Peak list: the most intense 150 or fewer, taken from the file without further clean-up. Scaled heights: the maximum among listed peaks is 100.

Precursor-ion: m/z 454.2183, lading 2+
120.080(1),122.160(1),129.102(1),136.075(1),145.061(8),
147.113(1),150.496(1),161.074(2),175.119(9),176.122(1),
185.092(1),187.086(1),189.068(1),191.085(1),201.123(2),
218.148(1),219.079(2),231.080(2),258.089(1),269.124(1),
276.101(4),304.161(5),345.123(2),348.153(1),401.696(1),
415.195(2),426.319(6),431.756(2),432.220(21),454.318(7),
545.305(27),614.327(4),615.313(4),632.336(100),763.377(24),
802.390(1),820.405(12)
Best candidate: SGMSLQER (0.99)
Chemical formula: C35H62N12O14S | Calculated monoisotopic mass: 906.4229 Da | Error: -1.0 ppm | Explained intensity: 89% | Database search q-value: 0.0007 | Precursor neutral mass: 906.422 Da
Assignments:
- 632.336: y5
- 545.305: y4
- 763.377: y6
- 432.220: y3
- 820.405: y7
- 175.119: y1
- 145.061: b2
- 304.161: y2
- 614.327: y5-H2O
- 276.101: b3
- 615.313: y5-NH3
- 415.195: y3-NH3
- 161.074: internal GM-CO
- 345.123: b4-H2O
- 201.123: internal SL
- 219.079: internal MS
- 189.068: internal GM
- 258.089: b3-H2O
- 401.696: y7-H2O²⁺
- 191.085: internal MS-CO
- 176.122: y1 isotope
- 802.390: y7-H2O

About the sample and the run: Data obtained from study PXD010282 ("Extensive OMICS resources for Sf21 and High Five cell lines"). Species in the dataset: Spodoptera frugiperda and Trichoplusia ni. Experimental condition: strain: High Five; material: cells; extract: tryptic peptides, high pH reversed-phase prefractionated; method: MaxQuant Andromeda peak list, HCD FTMS. Enzymatic digestion was performed using trypsin. These are deconvoluted peaks, so an ion of higher charge, the precursor included, can appear at its 1+ m/z.